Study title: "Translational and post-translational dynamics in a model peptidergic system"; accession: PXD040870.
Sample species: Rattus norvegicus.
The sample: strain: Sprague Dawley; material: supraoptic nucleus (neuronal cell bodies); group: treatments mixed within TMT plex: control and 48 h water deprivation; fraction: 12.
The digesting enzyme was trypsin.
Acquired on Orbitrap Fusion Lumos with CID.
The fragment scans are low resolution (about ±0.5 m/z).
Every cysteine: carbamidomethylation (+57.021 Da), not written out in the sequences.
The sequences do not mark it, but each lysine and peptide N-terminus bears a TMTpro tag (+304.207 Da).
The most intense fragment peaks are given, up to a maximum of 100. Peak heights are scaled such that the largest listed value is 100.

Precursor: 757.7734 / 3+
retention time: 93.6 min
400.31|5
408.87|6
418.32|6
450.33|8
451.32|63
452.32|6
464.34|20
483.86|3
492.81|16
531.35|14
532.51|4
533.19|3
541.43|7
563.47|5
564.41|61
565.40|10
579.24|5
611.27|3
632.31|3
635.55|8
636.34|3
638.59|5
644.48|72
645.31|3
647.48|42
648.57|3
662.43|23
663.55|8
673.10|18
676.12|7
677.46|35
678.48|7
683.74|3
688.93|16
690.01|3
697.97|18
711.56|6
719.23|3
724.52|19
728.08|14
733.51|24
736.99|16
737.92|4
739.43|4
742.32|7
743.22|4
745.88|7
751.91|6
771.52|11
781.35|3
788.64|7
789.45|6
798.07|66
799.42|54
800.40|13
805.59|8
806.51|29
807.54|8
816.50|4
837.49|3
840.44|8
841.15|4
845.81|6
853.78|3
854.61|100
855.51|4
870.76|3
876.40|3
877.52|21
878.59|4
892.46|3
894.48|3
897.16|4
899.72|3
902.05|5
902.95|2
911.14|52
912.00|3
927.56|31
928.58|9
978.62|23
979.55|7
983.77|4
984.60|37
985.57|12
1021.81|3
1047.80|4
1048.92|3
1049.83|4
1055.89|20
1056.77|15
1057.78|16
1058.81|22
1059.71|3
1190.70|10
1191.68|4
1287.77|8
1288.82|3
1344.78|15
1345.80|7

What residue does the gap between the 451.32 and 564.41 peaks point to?
The interval measures 113.09 and matches leucine or isoleucine (L/I), residue mass 113.08.

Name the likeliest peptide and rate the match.
LLMHQGPPDTAELIK, confident, 99%

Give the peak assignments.
418.32 (b1); 451.32 (y1); 452.32 (y1 13C); 464.34 (b5(2+)); 492.81 (b6(2+)); 531.35 (b2); 532.51 (b2 13C); 541.43 (b7(2+)); 564.41 (y2); 565.40 (y2 13C); 635.55 (y9-18(2+)); 644.48 (y9(2+)); 647.48 (b9(2+)); 662.43 (b3); 663.55 (b3 13C); 673.10 (y10(2+)); 677.46 (y3); 678.48 (y3 13C); 688.93 (b10-18(2+)); 697.97 (b10(2+)); 724.52 (b11-18(2+)); 728.08 (y11-18(2+)); 733.51 (b11(2+)); 736.99 (y11(2+)); 771.52 (a4); 798.07 (b12(2+)); 799.42 (b4); 800.40 (b4 13C); 805.59 (y12(2+)); 806.51 (y4); 807.54 (y4 13C); 854.61 (b13(2+)); 877.52 (y5); 878.59 (y5 13C); 911.14 (b14(2+)); 927.56 (b5 or y14(2+)); 978.62 (y6); 979.55 (y6 13C); 984.60 (b6); 985.57 (b6 13C); 1190.70 (y8); 1191.68 (y8 13C); 1287.77 (y9); 1288.82 (y9 13C); 1344.78 (y10); 1345.80 (y10 13C)

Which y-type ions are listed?
y1, y2, y3, y4, y5, y6, y8, y9, y10, y11 and y12.

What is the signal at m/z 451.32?
m/z 451.32: y1, the last residue (K), charge 1+.